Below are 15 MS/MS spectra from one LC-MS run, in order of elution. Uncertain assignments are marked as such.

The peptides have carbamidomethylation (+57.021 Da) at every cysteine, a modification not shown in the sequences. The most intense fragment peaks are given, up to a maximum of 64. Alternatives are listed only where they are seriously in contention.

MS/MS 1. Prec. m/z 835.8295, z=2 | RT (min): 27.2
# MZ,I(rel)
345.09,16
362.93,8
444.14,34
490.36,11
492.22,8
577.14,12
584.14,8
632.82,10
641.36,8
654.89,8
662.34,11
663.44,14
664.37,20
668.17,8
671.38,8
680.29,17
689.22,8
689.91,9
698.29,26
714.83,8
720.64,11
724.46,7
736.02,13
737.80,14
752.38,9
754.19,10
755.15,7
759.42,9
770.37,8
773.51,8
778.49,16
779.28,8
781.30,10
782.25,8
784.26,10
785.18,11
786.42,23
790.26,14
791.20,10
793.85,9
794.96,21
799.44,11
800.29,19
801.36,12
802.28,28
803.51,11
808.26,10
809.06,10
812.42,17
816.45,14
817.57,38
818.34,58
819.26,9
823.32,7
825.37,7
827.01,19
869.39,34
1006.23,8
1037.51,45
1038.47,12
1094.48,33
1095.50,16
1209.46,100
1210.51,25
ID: DCSVN[+0.9840]GPAGGGGGGGCYK - 0.99
PTMs: deamidation on N5 | Formula: C65H99N21O27S2 | Precursor mass error: -1.0 ppm | Matched intensity: 48% | Observed mass: 1669.644 Da | Stretches of unproven order: C2-S3, P7-A8, G14-K18
Interpreted peaks: 584.14 (y5), 641.36 (y6), 698.29 (y7), 812.42 (y9), 869.39 (y10), 1037.51 (y12), 1094.48 (y13), 1209.46 (y14), 654.89 (y15^2), 778.49 (y17^2), 577.14 (b5), 802.28 (b8), 680.29 (y7-18), 689.22 (y16-18^2), 345.09 (b3-18), 444.14 (b4-18), 784.26 (b8-18), 827.01 (precursor-18^2), 1038.47 (y12 M+1), 1095.50 (y13 M+1), 1210.51 (y14 M+1)

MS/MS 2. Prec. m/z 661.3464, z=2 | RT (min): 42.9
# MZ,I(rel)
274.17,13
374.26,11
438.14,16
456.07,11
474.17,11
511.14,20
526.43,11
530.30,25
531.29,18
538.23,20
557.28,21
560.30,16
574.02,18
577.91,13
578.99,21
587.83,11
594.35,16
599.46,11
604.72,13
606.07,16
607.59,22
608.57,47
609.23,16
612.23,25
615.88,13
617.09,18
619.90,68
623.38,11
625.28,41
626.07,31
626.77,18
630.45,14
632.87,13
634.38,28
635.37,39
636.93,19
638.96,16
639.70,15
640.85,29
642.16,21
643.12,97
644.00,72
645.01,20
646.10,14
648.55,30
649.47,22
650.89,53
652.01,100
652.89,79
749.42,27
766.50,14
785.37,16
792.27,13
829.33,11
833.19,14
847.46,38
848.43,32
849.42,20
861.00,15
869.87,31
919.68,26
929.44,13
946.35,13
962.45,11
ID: EGSTVSVMGVVQK via the M+1 peak - 0.99
PTMs: none | Formula: C55H97N15O20S | Matched intensity: 14% | Observed mass: 1320.678 Da (M+1 peak) | Stretches of unproven order: E1-S3, S6-M8, G9-V10, V11-K13
Interpreted peaks: 374.26 (y3), 530.30 (y5), 847.46 (y8), 946.35 (y9), 274.17 (b3), 474.17 (b5), 929.44 (b10-18 or y9-17), 652.01 (precursor-18^2)

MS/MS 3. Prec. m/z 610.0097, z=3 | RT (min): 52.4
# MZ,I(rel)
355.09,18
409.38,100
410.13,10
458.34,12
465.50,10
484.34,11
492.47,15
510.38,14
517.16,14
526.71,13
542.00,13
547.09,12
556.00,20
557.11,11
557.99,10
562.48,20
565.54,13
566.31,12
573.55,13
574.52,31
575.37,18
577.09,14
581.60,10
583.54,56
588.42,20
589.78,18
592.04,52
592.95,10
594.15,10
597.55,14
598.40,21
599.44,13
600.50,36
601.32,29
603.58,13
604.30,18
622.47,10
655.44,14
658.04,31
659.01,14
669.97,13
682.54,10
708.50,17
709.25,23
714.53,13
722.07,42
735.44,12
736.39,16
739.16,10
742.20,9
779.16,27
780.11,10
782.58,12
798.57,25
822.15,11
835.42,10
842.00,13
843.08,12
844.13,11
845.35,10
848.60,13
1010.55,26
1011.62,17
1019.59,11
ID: AAQEIALAELPPTHPIR via the M+1 peak - 0.99
PTMs: none | Formula: C82H135N23O24 | Matched intensity: 14% | Observed mass: 1827.007 Da (M+1 peak) | Stretches of unproven order: A1-Q3, L7-L10, P11-H14, P15-R17
Interpreted peaks: 622.47 (y11^2), 658.04 (y12^2), 714.53 (y13^2), 779.16 (y14^2), 1010.55 (b10), 722.07 (b14^2), 1011.62 (b10 M+1)

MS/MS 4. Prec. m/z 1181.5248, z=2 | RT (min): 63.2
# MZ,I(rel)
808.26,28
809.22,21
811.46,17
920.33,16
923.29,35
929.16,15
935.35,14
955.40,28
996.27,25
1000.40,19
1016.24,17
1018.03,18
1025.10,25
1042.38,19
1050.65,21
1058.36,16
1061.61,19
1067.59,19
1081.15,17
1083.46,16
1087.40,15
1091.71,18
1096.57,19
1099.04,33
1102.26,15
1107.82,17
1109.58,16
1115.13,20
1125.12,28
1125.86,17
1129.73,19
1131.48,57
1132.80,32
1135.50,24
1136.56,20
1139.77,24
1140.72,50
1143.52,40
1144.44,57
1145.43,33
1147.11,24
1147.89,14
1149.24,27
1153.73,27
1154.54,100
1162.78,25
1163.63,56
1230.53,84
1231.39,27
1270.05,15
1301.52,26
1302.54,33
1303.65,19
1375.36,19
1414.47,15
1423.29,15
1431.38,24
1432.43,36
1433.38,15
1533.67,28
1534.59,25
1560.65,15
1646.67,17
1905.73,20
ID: INVEGSDLTMASGYDSFGGGGGGGR via the M+1 peak - 0.90
PTMs: none | Formula: C97H149N29O38S | Matched intensity: 32% | Observed mass: 2361.035 Da (M+1 peak) | Stretches of unproven order: I1-N2, G5-D7, G13-Y14, S16-R25
Interpreted peaks: 808.26 (y10), 923.29 (y11), 1143.52 (y13), 1230.53 (y14), 1301.52 (y15), 1432.43 (y16), 1533.67 (y17), 1646.67 (y18), 1905.73 (y21), 1018.03 (y22^2), 1067.59 (y23^2), 1131.48 (b11), 1414.47 (y16-18), 811.46 (b8-17), 1042.38 (b10-18), 1231.39 (y14 M+1), 1433.38 (y16 M+1), 1534.59 (y17 M+1)

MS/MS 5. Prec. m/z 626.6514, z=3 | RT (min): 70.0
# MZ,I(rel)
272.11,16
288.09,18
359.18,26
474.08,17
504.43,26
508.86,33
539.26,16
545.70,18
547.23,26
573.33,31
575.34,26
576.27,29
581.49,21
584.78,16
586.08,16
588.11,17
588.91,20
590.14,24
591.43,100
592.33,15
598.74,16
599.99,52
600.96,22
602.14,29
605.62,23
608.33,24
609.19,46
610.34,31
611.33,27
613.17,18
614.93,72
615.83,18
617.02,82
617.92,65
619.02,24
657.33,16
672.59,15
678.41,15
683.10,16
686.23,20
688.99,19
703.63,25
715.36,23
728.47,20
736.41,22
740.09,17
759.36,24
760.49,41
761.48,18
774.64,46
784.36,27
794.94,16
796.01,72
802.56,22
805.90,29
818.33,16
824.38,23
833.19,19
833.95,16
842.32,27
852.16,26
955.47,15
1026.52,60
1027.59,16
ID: IVN[+0.9840]AGGECLTFDQLALR - 0.90
PTMs: deamidation on N3 | Formula: C81H132N22O27S | Precursor mass error: -1.6 ppm | Matched intensity: 14% | Observed mass: 1876.932 Da | Stretches of unproven order: I1-T10, D12-L14, L16-R17
Interpreted peaks: 288.09 (y2), 359.18 (y3), 715.36 (y6), 508.86 (b10^2), 760.49 (b14^2), 796.01 (b15^2), 573.33 (b11-18^2)

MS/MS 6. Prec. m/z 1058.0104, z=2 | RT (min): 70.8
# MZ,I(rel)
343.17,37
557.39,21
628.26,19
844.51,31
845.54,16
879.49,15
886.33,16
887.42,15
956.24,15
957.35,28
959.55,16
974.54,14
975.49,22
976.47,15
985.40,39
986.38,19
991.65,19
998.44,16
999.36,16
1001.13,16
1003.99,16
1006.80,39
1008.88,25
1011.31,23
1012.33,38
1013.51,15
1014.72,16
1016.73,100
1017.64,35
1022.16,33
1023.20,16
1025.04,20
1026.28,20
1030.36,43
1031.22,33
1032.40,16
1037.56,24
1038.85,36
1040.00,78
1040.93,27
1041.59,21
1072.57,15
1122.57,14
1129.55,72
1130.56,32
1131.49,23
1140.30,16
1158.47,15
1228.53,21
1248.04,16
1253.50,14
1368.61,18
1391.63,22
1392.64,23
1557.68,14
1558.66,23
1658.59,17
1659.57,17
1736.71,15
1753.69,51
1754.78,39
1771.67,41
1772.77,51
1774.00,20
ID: AMLDEYYVGDIDTATIPAR via the M+1 peak - 0.99
PTMs: none | Formula: C93H144N22O32S | Matched intensity: 40% | Observed mass: 2114.006 Da (M+1 peak) | Stretches of unproven order: M2-Y6, D10-I11, D12-T13, P17-R19
Interpreted peaks: 343.17 (y3), 557.39 (y5), 628.26 (y6), 844.51 (y8), 1072.57 (y10), 1129.55 (y11), 1228.53 (y12), 1391.63 (y13), 1022.16 (y18^2), 886.33 (b7), 985.40 (b8), 1557.68 (b14), 1658.59 (b15), 1771.67 (b16), 1753.69 (b16-18), 957.35 (a8 or y9), 845.54 (y8 M+1), 986.38 (b8 M+1), 1130.56 (y11 M+1), 1392.64 (y13 M+1), 1659.57 (b15 M+1), 1754.78 (b16-18 M+1), 1772.77 (b16 M+1)

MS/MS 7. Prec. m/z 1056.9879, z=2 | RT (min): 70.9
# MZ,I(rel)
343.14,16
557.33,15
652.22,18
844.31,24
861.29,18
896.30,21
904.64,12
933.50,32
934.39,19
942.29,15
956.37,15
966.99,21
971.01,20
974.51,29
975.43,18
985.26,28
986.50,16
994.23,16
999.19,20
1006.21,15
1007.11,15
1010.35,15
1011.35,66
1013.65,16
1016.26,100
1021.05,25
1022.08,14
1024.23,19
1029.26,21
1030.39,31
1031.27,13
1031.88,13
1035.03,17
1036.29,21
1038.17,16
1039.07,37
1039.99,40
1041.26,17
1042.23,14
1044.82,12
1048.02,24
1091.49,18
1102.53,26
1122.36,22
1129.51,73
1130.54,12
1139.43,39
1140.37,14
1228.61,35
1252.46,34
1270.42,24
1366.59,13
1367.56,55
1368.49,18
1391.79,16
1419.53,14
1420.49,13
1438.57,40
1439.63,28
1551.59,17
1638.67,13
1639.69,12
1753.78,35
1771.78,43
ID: VFEVSLADLQN[+0.9840]DEDQAYR - 0.98
PTMs: deamidation on N11 | Formula: C91H137N23O35 | Precursor mass error: -1.7 ppm | Matched intensity: 33% | Observed mass: 2111.961 Da | Stretches of unproven order: V1-V4, D12-E13, D14-R18
Interpreted peaks: 652.22 (y5), 896.30 (y7), 1011.35 (y8), 1139.43 (y9), 1252.46 (y10), 1367.56 (y11), 1438.57 (y12), 1551.59 (y13), 1638.67 (y14), 861.29 (b8), 974.51 (b9), 1102.53 (b10), 1122.36 (y9-17), 1048.02 (precursor-18^2), 975.43 (b9 M+1), 1140.37 (y9 M+1), 1368.49 (y11 M+1), 1439.63 (y12 M+1), 1639.69 (y14 M+1)

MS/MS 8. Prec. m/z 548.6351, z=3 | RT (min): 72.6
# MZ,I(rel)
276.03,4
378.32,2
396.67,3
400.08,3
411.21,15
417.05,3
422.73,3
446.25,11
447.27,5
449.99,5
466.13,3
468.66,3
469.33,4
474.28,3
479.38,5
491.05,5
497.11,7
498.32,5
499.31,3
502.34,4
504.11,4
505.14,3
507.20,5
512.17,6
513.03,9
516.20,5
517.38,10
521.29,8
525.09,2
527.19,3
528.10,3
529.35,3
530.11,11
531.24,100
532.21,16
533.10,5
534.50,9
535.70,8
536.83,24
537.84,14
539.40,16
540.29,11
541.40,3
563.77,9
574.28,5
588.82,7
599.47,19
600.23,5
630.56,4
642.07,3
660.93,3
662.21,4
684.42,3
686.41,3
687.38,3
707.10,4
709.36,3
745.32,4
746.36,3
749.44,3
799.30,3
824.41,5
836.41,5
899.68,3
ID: WGTIDILVNNAGITR via the M+1 peak - 0.85
PTMs: none | Formula: C73H119N21O22 | Matched intensity: 13% | Observed mass: 1642.883 Da (M+1 peak) | Stretches of unproven order: W1-I6, G12-R15
Interpreted peaks: 446.25 (y4), 517.38 (y5), 745.32 (y7), 686.41 (b6), 799.30 (b7), 563.77 (b10^2), 599.47 (b11^2)

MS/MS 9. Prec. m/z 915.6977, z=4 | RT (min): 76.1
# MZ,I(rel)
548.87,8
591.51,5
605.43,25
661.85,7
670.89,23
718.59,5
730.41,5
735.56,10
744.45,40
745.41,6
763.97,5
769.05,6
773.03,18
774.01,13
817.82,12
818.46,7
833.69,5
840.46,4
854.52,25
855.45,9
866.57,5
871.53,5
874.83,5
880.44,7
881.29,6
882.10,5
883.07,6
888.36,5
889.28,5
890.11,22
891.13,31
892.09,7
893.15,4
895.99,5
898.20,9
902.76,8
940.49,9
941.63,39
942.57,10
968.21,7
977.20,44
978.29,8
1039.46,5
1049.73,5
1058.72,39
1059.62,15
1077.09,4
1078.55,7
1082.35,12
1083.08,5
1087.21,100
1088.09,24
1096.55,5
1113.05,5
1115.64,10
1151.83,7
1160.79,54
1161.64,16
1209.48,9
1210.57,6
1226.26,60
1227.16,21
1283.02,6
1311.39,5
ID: RPEEVGAGDQGIMFGYATDETPELMPLSHVLATK - 0.99
PTMs: none | Formula: C160H251N41O53S2 | Precursor mass error: -0.8 ppm | Matched intensity: 63% | Observed mass: 3658.762 Da | Stretches of unproven order: R1-Q10, G11-I12, D19-T21, P22-K34
Interpreted peaks: 891.13 (y16^2), 941.63 (y17^2), 977.20 (y18^2), 1058.72 (y19^2), 1087.21 (y20^2), 1160.79 (y21^2), 817.82 (y22^3), 1311.39 (y24^2), 1039.46 (b10), 670.89 (b13^2), 744.45 (b14^2), 773.03 (b15^2), 854.52 (b16^2), 890.11 (b17^2), 940.49 (b18^2), 1113.05 (b21^2), 548.87 (b11^2 or y10^2), 605.43 (b12^2 or y11^2), 1209.48 (b12 or y11), 1226.26 (y22^2 or b23^2)

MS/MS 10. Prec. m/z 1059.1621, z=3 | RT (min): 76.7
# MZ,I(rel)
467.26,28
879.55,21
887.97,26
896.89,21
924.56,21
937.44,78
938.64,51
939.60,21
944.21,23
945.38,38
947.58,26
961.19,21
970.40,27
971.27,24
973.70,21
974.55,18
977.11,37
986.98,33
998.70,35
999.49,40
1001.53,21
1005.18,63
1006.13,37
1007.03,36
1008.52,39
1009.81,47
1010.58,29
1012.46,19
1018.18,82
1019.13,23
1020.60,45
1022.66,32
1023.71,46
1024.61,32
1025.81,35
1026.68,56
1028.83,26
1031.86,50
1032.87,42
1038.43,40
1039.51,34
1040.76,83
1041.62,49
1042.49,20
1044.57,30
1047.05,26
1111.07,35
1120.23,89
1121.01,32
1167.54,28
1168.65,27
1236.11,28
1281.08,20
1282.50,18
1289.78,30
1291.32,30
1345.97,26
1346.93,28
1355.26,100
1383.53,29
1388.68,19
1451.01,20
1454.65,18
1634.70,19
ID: RPEEIGAGDQGIMFGYATDETPELMPLTH - 0.90
PTMs: none | Formula: C138H211N35O47S2 | Precursor mass error: +0.2 ppm | Matched intensity: 31% | Observed mass: 3174.464 Da | Stretches of unproven order: R1-I12, M13-Y16, P22-L24, P26-H29
Interpreted peaks: 467.26 (y4), 937.44 (y8), 1038.43 (y9), 1167.54 (y10), 1282.50 (y11), 1383.53 (y12), 1454.65 (y13), 977.11 (y17^2), 896.89 (b17^2), 947.58 (b18^2), 1005.18 (b19^2), 1120.23 (b21^2), 1289.78 (b24^2), 1355.26 (b25^2), 887.97 (b17-18^2), 1281.08 (b24-17^2 or b24-18^2), 938.64 (y8 M+1)

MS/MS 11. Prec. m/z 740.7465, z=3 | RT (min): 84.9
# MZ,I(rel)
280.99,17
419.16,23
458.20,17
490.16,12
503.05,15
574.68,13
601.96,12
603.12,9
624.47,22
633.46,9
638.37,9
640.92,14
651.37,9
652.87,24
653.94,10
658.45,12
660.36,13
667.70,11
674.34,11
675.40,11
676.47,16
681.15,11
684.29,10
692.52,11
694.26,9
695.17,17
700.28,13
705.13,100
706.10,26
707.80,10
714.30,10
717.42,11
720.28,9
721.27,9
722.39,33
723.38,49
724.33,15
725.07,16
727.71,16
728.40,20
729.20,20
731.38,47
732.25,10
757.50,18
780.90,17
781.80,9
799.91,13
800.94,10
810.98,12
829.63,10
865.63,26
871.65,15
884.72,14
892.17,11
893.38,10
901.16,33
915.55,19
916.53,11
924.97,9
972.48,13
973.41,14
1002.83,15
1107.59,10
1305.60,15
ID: LPADPTVPIIMVGPGTGLAPFR via the M+1 peak - 0.90
PTMs: none | Formula: C103H167N25O27S | Matched intensity: 24% | Observed mass: 2219.218 Da (M+1 peak) | Stretches of unproven order: L1-V7, P8-I9, M11-V12, P14-T16, G17-L18, P20-R22
Interpreted peaks: 419.16 (y3), 490.16 (y4), 660.36 (y6), 915.55 (y9), 972.48 (y10), 601.96 (y12^2), 658.45 (y13^2), 694.26 (b7), 624.47 (b12^2), 652.87 (b13^2), 865.63 (b18^2), 901.16 (b19^2), 692.52 (b14-18^2), 892.17 (b19-18^2), 916.53 (y9 M+1)

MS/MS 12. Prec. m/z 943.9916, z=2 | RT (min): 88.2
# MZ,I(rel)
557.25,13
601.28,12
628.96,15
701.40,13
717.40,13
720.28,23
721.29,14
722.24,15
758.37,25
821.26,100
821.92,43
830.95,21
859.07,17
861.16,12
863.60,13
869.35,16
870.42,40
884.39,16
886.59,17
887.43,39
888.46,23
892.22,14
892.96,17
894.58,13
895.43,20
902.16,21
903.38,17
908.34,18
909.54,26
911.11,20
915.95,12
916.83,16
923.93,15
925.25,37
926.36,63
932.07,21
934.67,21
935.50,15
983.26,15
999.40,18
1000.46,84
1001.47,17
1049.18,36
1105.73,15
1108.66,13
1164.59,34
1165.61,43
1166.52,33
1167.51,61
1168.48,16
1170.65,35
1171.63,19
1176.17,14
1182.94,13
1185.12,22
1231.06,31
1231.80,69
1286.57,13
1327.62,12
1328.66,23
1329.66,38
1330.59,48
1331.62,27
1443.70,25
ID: IINDNFGIIEGLMTTVH - 0.40
Observed mass: 1885.969 Da
Interpreted peaks: 701.40 (y6), 758.37 (y7), 887.43 (y8), 1000.46 (y9), 557.25 (y10^2), 1170.65 (y11), 830.95 (y15^2), 717.40 (b6), 870.42 (b8-17), 869.35 (y8-18 or b8-18), 888.46 (y8 M+1), 1001.47 (y9 M+1), 1171.63 (y11 M+1)

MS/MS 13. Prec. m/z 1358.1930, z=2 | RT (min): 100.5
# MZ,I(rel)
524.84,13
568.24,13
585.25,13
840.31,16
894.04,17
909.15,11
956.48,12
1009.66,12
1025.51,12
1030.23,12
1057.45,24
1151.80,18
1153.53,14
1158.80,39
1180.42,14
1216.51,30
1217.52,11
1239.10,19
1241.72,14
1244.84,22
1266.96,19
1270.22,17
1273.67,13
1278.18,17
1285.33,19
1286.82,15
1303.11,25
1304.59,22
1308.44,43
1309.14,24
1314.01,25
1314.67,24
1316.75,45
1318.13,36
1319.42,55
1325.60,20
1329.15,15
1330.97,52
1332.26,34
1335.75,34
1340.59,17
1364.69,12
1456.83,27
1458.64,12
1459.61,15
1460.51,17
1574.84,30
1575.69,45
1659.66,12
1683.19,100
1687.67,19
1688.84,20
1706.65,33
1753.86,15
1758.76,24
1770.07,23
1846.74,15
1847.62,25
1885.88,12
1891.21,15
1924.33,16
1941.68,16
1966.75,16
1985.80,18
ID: ILLLDEATSALDADSENIVQEALDR via the M+1 peak - 0.65
Observed mass: 2714.371 Da (M+1 peak)
Interpreted peaks: 1057.45 (y9), 1273.67 (y11), 1459.61 (y13), 1574.84 (y14), 1687.67 (y15), 1758.76 (y16), 1244.84 (y23^2), 568.24 (b5), 956.48 (b9), 585.25 (y5-18), 1753.86 (b17-18), 1009.66 (y19^2 or b10-18), 1688.84 (y15 M+1)

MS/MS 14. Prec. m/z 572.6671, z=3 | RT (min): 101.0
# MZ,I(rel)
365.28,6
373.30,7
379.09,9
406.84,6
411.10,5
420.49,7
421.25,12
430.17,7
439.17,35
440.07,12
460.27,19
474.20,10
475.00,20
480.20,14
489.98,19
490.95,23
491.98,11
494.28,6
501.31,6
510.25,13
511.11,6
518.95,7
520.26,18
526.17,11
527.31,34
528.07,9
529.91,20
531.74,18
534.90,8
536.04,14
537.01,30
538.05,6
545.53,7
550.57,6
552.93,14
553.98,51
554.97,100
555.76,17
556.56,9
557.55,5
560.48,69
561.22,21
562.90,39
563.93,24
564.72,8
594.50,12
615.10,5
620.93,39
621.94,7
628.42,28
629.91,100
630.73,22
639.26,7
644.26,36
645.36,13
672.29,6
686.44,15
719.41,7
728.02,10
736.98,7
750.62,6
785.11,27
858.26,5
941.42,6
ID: ELTIAEAETIALSILK via the M+1 peak - 0.99
PTMs: none | Formula: C77H135N17O26 | Matched intensity: 35% | Observed mass: 1714.979 Da (M+1 peak) | Stretches of unproven order: E1-L2, E8-I10, A11-L12, I14-K16
Interpreted peaks: 373.30 (y3), 460.27 (y4), 644.26 (y6), 494.28 (y9^2), 529.91 (y10^2), 594.50 (y11^2), 629.91 (y12^2), 686.44 (y13^2), 736.98 (y14^2), 628.42 (b12^2), 439.17 (b4-18), 510.25 (b5-18), 639.26 (b6-18), 527.31 (b10-18^2), 562.90 (b11-18^2), 440.07 (b4-18 M+1), 645.36 (y6 M+1)

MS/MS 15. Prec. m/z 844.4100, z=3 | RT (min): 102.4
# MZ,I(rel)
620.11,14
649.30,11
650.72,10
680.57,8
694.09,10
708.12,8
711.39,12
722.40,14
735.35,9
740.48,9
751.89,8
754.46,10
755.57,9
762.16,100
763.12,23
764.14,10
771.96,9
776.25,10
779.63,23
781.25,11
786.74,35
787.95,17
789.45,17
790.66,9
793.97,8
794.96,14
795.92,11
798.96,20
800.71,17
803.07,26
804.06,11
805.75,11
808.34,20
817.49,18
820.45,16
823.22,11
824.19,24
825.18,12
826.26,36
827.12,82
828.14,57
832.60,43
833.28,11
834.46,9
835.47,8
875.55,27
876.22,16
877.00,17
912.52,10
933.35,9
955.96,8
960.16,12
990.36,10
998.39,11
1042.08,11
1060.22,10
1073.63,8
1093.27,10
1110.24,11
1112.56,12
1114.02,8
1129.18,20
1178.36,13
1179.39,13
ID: ATNGDTFLGGEDFDNTLLDFLVR via the M+1 peak - 0.90
PTMs: none | Formula: C112H168N28O39 | Matched intensity: 28% | Observed mass: 2530.208 Da (M+1 peak) | Stretches of unproven order: A1-F7, L8-G9, E11-T16, D19-L21, V22-R23
Interpreted peaks: 649.30 (y5), 762.16 (y6), 875.55 (y7), 798.96 (y13^2), 827.12 (y14^2), 912.52 (y16^2), 1129.18 (b21^2), 1178.36 (b12 or b22^2), 763.12 (y6 M+1)

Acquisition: Proteolytic enzyme: trypsin. Fragmented using CID. MS2 resolution: low (0.5 m/z tolerance).